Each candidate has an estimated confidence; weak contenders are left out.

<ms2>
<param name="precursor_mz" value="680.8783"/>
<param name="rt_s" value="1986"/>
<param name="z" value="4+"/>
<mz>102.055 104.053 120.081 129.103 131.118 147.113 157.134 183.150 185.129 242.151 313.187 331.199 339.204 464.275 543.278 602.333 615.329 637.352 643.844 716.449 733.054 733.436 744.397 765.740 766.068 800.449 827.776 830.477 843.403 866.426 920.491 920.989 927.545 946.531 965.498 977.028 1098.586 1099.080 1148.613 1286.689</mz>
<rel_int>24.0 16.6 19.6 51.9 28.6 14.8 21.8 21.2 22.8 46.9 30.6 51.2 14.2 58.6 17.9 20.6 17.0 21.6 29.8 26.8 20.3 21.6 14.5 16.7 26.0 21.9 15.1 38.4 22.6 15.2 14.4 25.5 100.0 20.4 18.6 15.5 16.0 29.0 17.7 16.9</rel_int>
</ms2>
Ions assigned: immonium E (102.06), y1-H2O (129.10), y1 (147.11), b2 (242.15), b3 (313.19), y3 (331.20), y5 (543.28), y20^3+ (765.74), y20^3+ 13C (766.07), y7 (843.40), y16^2+ (920.49), y16^2+ 13C (920.99), y17^2+ (977.03)
Possible identities:
- IQAIVNELNGEKIDVIKWNPDPSK, probable
Chemical formula: C122H198N32O38 | Calculated monoisotopic mass: 2719.4545 Da | Explained intensity: 34% | Bond coverage: 9 of 23 | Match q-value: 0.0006 | Source protein: Transcription termination/antitermination protein NusA (nusA, A0A1M6B4K7) | Precursor neutral mass: 2719.484 Da | Order taken from the database: I1-Q2, V5-E7, N9-K17, W18-N19, P20-D21, P22-S23

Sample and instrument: Source species: Desulfofundulus sp. TPOSR. Conditions of this sample: strain: TPOSR (DSM 110707); genome: GCF_011393055.1; material: cells; treatment: lactate (20 mM) as electron donor; time: mid-exponential phase. Protease used: trypsin. The fragmentation method was HCD, and the measurements were made on Orbitrap Exploris 480.